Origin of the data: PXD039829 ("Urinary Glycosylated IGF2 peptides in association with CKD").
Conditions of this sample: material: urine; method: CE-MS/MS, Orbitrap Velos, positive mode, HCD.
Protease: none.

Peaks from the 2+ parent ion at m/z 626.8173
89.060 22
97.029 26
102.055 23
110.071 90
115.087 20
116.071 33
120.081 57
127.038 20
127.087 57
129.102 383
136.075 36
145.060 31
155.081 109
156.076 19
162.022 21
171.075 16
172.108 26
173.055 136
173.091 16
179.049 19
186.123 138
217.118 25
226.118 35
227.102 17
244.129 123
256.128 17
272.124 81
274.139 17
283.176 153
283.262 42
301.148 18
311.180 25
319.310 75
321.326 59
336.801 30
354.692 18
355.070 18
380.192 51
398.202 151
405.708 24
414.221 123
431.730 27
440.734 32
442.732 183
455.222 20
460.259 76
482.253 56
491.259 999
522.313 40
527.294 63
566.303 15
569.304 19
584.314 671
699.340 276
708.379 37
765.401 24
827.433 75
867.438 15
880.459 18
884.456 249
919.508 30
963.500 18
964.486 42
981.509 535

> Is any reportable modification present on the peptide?
None.

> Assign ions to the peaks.
491.259 (y10++), 584.314 (y6), 981.509 (y10), 699.340 (y7), 884.456 (y9), 442.732 (y9++), 283.176 (internal PGK), 398.202 (internal PGKD), 186.123 (internal GK), 173.055 (b2), 414.221 (y8++), 244.129 (a3), 155.081 (internal PG), 272.124 (b3), 827.433 (y8), 527.294 (y5), 127.087 (internal PG-CO), 482.253 (y10-H2O++), 964.486 (y10-NH3), 145.060 (a2), 217.118 (y2), 311.180 (internal GPR), 405.708 (y8-NH3++), 102.055 (y1-H2O), 455.222 (internal PGKDG), 569.304 (y12++), 963.500 (y10-H2O), 301.148 (internal GKD), 256.128 (y3-H2O), 274.139 (y3), 867.438 (y9-NH3), 566.303 (y6-H2O)

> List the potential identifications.
DGVPGKDGPRGPT (99%)

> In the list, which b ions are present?
b2 and b3.

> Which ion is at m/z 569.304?
m/z 569.304 is labelled y12++, which refers to the last 12 residues (GVPGKDGPRGPT), charge 2+.

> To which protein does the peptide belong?
Collagen alpha-1(III) chain (COL3A1, P02461), residues 752 to 764.

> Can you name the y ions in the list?
y2, y3, y5, y6, y7, y8, y9, y10 and y12.